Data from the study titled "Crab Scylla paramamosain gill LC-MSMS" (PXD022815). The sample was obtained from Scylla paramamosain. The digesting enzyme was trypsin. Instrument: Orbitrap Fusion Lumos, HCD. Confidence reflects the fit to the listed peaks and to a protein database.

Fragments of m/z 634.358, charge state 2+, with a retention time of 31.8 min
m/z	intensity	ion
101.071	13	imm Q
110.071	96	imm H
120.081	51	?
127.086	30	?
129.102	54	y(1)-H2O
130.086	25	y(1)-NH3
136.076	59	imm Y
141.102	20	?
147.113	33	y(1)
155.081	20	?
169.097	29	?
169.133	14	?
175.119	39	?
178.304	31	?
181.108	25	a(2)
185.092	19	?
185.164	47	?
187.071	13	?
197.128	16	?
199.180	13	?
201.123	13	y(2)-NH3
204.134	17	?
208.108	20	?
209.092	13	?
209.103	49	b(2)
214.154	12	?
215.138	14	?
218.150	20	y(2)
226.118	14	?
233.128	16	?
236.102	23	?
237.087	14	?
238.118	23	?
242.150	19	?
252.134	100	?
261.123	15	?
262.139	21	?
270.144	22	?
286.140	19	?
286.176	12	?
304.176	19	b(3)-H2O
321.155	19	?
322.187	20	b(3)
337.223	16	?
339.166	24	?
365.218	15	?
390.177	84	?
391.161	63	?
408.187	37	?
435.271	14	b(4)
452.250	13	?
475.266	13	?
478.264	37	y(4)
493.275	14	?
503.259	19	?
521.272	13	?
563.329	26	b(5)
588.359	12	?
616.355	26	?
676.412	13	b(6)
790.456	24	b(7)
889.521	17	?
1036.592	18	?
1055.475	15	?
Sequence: HALLQLNPYAK (confidence 0.99)
Mods: none; Formula: C59H94N16O15; Monoisotopic mass: 1266.7085 Da; Explained intensity: 32%; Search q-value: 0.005; Source protein: Large ribosomal subunit protein uL4 C-terminal domain-containing protein (O3P69_004370, A0AAW0UD84); Protein positions: 280-290; Species: Scylla paramamosain; Precursor neutral mass: 1266.701 Da; Order not shown by the fragments: H1-A2, P8-Y9